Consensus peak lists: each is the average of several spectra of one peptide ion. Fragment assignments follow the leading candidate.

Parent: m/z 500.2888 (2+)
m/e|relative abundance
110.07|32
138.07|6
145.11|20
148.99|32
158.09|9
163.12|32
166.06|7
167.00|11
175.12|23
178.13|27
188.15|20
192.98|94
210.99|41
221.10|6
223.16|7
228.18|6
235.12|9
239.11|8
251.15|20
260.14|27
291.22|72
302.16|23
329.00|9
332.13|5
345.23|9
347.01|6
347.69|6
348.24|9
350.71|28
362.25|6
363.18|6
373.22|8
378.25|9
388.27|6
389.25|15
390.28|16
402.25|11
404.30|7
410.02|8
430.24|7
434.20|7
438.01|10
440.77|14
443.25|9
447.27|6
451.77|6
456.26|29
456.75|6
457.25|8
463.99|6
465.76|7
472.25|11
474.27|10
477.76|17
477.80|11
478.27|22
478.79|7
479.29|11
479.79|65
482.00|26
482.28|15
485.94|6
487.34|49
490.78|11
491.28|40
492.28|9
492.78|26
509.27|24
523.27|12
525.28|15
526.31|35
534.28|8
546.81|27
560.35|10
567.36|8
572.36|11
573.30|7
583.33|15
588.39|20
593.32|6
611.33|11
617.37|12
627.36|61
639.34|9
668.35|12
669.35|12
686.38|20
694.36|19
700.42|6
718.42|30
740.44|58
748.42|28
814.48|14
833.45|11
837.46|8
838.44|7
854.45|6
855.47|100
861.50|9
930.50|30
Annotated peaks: 110.07: immonium H | 145.11: intact tag | 158.09: y1-NH3 | 175.12: y1 | 260.14: b1 | 345.23: a2 | 347.69: b5-H2O^2 | 373.22: b2 | 389.25: y3 | 456.26: b3-H2O | 457.25: b3-H2O isotope | 474.27: b3 | 491.28: precursor-H2O^2 | 526.31: y4 | 583.33: a4 | 593.32: b4-H2O | 611.33: b4 | 627.36: y5 | 694.36: b5-H2O | 740.44: y6
Sequences that fit: {"(itraq4)-DITHTIR": 0.99}
Modifications: an iTRAQ 4-plex tag on the N-terminus
Explained intensity: 24%
Residues the ladder does not order: T5-I6

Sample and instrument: Organism: Plasmodium falciparum. The data were collected using HCD fragmentation.